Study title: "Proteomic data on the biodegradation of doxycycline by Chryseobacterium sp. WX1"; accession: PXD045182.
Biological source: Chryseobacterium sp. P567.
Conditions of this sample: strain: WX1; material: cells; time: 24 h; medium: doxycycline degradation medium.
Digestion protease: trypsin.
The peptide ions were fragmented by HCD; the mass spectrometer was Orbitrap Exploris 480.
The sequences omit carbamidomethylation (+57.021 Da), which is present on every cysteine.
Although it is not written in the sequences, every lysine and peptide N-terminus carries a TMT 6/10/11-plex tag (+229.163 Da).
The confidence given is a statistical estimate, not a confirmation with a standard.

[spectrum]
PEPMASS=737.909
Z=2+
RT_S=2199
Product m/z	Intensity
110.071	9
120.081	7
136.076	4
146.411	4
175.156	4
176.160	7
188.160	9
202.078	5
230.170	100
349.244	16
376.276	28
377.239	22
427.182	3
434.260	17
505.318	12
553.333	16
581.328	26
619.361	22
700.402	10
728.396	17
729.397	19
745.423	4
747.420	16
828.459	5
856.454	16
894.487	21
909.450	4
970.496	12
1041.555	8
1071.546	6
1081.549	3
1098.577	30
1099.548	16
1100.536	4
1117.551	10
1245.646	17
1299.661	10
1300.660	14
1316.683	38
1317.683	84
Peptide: FGFFQNEK
Reliability: very strong
Modified residues: only the fixed ones; Elemental formula: C65[13C]8H105N13[15N]2O17; Calculated mass: 1473.8022 Da; Backbone bonds with an ion: 7 of 7; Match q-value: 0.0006; Measured neutral mass: 1473.803 Da; Order not shown by the fragments: none
What each peak is: 376.28 (y1+); 505.32 (y2+); 619.36 (y3+); 747.42 (y4+); 894.49 (y5+); 1041.56 (y6+); 1098.58 (y7+); 377.24 (b1+); 434.26 (b2+); 581.33 (b3+); 728.40 (b4+); 856.45 (b5+); 970.50 (b6+); 1099.55 (b7+); 349.24 (a1+); 553.33 (a3+); 700.40 (a4+); 828.46 (a5+); 1071.55 (a7+); 729.40 (p-NH3++); 120.08 (imm. F); 230.17 (intact tag)